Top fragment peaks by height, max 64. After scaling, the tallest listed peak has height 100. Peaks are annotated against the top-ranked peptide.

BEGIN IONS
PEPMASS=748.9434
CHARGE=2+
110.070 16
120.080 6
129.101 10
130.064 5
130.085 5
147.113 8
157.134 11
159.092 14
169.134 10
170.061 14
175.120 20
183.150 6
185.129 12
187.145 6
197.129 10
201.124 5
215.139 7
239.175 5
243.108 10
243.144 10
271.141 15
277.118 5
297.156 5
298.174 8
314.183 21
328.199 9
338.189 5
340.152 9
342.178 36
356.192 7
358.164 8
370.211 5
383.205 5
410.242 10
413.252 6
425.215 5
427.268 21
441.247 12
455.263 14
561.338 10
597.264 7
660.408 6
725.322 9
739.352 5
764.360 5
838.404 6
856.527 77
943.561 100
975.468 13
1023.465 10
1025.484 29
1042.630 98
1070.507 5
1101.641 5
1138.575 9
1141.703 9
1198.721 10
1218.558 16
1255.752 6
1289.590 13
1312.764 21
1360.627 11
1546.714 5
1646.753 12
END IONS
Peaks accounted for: 943.561 = y9; 1042.630 = y10; 856.527 = y8; 1312.764 = y14; 427.268 = a6; 175.120 = y1; 271.141 = internal GGGV; 455.263 = b6; 185.129 = b2; 157.134 = a2; 169.134 = internal PV-CO; 197.129 = internal PV; 1198.721 = y12; 561.338 = y5; 243.108 = internal AGGG; 328.199 = a5; 1141.703 = y11; 356.192 = b5; 1255.752 = y13; 660.408 = y6; 201.124 = internal VT
Best candidate: IAGGGVVSPVVSVTVR
Reliability: confident
PTMs: none
Calculated mass: 1495.8722 Da
Mass error: +0.0 ppm
Backbone bonds with an ion: 10 of 15
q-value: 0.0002
Protein: Uncharacterized protein (SRIMR7_17655, A0ABY3Z396)
Protein positions: 118-133
Organism: Streptomyces rimosus

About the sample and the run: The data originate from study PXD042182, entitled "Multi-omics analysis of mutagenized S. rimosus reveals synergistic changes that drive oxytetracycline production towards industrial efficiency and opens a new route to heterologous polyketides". Taxon: Streptomyces rimosus subsp. rimosus. Conditions of this sample: material: cells. Proteins were subjected to digestion with trypsin. For these measurements the instrument was Q Exactive HF. Charge deconvolution was applied to those fragments whose charge was readable.